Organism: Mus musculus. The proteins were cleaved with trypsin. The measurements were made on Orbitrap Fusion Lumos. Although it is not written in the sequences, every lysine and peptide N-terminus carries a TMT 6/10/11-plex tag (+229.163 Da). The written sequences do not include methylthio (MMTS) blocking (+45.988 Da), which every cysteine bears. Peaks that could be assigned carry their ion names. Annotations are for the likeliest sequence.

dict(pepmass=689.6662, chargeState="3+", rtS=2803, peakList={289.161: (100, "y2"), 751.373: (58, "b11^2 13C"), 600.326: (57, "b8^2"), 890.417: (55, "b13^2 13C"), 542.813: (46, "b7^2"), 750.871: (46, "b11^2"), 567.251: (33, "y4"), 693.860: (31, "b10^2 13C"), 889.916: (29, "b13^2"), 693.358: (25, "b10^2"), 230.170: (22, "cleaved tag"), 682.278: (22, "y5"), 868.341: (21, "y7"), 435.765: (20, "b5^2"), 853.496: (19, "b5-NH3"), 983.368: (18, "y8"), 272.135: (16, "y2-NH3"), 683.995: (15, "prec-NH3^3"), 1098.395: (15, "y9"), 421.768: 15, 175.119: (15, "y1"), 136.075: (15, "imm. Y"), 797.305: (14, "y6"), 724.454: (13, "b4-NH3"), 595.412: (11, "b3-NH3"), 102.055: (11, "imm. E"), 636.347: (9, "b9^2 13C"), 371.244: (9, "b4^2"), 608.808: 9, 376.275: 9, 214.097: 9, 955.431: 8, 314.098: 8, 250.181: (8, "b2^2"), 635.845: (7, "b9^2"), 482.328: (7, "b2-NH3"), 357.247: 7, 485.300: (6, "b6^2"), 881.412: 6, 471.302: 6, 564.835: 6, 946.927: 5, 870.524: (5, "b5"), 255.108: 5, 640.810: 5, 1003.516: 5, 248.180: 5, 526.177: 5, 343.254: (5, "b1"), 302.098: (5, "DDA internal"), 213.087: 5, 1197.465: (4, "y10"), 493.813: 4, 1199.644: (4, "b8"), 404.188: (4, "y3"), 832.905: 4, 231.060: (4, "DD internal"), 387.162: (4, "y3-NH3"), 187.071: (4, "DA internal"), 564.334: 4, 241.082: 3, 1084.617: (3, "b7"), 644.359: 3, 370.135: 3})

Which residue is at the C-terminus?
Arginine, R.

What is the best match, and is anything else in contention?
1. IRLEEVDDADDYDNR: 99%

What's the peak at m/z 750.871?
The m/z 750.871 peak is b11^2, meaning the first 11 residues (IRLEEVDDADD), charge 2+.

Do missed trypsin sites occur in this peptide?
The peptide has 1, after R2.